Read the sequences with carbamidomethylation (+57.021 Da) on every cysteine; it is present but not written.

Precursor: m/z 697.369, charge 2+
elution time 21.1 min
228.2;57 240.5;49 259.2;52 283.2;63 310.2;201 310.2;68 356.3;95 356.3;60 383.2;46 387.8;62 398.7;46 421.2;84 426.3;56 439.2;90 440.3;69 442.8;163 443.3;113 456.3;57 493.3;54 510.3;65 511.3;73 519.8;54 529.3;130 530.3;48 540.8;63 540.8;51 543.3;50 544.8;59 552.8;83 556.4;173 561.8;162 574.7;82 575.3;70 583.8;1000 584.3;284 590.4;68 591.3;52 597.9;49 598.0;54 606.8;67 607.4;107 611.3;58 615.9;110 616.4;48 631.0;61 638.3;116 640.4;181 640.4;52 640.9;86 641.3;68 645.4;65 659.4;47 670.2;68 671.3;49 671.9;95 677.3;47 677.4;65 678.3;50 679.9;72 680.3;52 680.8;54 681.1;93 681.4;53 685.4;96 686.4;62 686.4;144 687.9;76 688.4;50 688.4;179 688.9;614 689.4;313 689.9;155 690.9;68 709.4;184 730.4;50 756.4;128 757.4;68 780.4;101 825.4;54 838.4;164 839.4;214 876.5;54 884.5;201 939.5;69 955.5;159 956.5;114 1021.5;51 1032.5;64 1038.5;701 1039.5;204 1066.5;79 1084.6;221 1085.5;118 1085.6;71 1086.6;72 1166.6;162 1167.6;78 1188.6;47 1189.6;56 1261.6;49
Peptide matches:
* NLKSLEAQAEKY (99%)
Chemical formula: C61H100N16O21
Bonds covered: 10 of 11
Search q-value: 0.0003
Measured neutral mass: 1392.723 Da
Termini: one end was not made by the enzyme
Annotation: 310.2 y2 | 439.2 y3 | 510.3 y4 | 638.3 y5 | 709.4 y6 | 838.4 y7 | 1038.5 y9 | 519.8 y9^2+ | 1166.6 y10 | 583.8 y10^2+ | 640.4 y11^2+ | 228.2 b2 | 356.3 b3 | 443.3 b4 | 556.4 b5 | 685.4 b6 | 756.4 b7 | 884.5 b8 | 442.8 b8^2+ | 955.5 b9 | 1084.6 b10 | 421.2 y3-H2O | 493.3 y4-NH3 | 1021.5 y9-NH3 | 1261.6 y11-H2O | 426.3 b4-NH3 | 1066.5 b10-H2O | 688.4 parent-H2O^2+ | 757.4 b7 iso1 | 956.5 b9 iso1 | 1039.5 y9 iso1 | 1085.5 b10 iso1 | 1167.6 y10 iso1

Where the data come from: Taxonomy: Homo sapiens. Experimental condition: material: neural retina; clinical group: healthy (no visual impairment). Proteolysis was carried out with chymotrypsin. The instrument was timsTOF Pro 2. MS2 resolution: low (0.5 m/z tolerance).